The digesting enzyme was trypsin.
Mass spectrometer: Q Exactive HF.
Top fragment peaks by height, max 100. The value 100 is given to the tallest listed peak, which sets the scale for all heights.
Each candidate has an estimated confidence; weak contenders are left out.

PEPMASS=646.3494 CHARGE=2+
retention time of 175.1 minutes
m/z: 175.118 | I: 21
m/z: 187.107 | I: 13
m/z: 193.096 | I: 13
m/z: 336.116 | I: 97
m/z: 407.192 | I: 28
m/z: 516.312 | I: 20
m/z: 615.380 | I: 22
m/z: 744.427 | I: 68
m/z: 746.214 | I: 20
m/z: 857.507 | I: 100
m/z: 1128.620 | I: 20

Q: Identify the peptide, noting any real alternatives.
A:
- YGDVLEVIVER - 99%

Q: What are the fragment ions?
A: 175.12 y1 | 193.10 a2 | 336.12 b3 | 516.31 y4 | 615.38 y5 | 744.43 y6 | 857.51 y7 | 1128.62 y10

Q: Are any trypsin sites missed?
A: None were missed.

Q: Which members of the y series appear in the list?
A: y1, y4, y5, y6, y7 and y10.

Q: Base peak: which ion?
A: m/z 857.507: y7, the last 7 residues (LEVIVER), charge 1+.